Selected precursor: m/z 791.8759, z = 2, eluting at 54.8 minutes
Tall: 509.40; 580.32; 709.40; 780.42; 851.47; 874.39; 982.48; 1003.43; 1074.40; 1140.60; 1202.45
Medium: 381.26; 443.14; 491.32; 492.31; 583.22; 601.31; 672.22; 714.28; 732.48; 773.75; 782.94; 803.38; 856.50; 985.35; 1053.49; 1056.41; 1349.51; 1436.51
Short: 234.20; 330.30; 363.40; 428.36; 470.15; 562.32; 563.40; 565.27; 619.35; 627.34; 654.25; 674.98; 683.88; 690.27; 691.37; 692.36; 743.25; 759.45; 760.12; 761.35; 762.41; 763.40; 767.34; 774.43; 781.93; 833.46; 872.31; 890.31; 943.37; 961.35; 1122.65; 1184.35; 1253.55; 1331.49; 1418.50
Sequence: SELISAMAAEAQM[+15.9949]SK (almost certain, 99%)
PTMs: oxidation on M13
Theoretical neutral mass: 1581.7378 Da
Error: -0.4 ppm
Share of listed intensity explained: 88%
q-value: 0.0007
Taxon: Bacteroides thetaiotaomicron
Order not shown by the fragments: S1-E2
Interpreted peaks:
  234.20 y2
  330.30 b3
  381.26 y3
  443.14 b4
  491.32 y4-H2O
  509.40 y4
  562.32 y5-H2O
  563.40 y5-NH3
  580.32 y5
  583.22 b6-H2O
  601.31 b6
  627.34 y12²⁺
  674.98 y13-H2O²⁺
  683.88 y13²⁺
  691.37 y6-H2O
  709.40 y6
  714.28 b7-H2O
  732.48 b7
  762.41 y7-H2O
  780.42 y7
  782.94 precursor-H2O²⁺
  803.38 b8
  833.46 y8-H2O
  851.47 y8
  856.50 b9-H2O
  874.39 b9
  982.48 y9
  985.35 b10-H2O
  1003.43 b10
  1053.49 y10
  1056.41 b11-H2O
  1074.40 b11
  1122.65 y11-H2O
  1140.60 y11
  1202.45 b12
  1253.55 y12
  1331.49 b13-H2O
  1349.51 b13
  1418.50 b14-H2O
  1436.51 b14

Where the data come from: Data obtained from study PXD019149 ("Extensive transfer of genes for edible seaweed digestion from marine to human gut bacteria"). Organism(s): Bacteroides thetaiotaomicron. Sample details: strain: 3731. The proteins were cleaved with trypsin. Which instrument and fragmentation? LTQ Orbitrap Classic and CID. Fragment m/z values are accurate only to about 0.5.